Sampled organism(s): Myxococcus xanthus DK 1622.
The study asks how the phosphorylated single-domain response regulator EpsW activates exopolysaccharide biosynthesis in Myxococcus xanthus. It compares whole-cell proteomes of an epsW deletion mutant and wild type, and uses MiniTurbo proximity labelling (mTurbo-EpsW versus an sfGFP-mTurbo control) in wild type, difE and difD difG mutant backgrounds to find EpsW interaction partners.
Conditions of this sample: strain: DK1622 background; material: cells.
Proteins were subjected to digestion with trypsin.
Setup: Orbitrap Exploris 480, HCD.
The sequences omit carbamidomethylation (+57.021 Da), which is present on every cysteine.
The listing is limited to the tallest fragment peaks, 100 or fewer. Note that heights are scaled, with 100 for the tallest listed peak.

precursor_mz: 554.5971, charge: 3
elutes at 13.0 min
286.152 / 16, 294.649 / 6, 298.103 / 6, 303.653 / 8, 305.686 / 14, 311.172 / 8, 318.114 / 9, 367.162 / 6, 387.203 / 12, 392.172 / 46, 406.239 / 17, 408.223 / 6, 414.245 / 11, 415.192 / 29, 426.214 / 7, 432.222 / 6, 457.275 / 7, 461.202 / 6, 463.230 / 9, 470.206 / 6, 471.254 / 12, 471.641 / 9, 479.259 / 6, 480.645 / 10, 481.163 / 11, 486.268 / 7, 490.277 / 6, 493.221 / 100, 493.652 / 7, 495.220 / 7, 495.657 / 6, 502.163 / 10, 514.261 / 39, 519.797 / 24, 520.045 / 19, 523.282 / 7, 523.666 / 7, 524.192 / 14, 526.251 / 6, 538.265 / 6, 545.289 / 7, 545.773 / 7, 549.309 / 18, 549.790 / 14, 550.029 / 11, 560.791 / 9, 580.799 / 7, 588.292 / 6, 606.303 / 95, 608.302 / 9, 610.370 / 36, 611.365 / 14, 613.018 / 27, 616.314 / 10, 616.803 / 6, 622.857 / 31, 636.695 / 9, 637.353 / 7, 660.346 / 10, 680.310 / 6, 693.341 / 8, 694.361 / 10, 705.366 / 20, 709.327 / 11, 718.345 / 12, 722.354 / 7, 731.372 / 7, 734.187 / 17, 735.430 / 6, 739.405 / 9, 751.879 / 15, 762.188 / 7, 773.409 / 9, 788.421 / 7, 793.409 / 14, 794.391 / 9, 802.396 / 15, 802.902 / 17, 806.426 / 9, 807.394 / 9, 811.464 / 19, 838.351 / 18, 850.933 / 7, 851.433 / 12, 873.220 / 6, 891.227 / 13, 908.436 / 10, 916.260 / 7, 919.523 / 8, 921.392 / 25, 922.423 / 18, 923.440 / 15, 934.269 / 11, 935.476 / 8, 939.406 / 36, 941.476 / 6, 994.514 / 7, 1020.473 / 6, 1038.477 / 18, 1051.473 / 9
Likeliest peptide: EPGEEGKETVLTGCR, 0.99
Molecular formula: C67H112N20O27S
Calculated monoisotopic mass: 1660.7726 Da
Precursor mass error: -1.9 ppm
Explained intensity: 33%
Bond coverage: 8 of 14
Protein: Dihydroorotase (pyrC, Q1D6L8)
Location: 69-83
Protein's organism: Myxococcus xanthus
Measured neutral mass: 1660.769 Da
What each peak is:
mz,ion
392.172,y3 +GCR
493.221,y4 +T
606.303,y5 +L
303.653,y5^2
705.366,y6 +V
806.426,y7 +T
935.476,y8 +E
560.791,y10^2 +GK
718.345,y13^2 +GEE
588.292,y5-H2O
294.649,y5-H2O^2
788.421,y7-H2O
523.282,y9-H2O^2
616.314,y11-H2O^2
616.803,y11-NH3^2
524.192,b5-H2O
709.327,b7-H2O
838.351,b8-H2O
939.406,b9-H2O
470.206,b9-H2O^2
1038.477,b10-H2O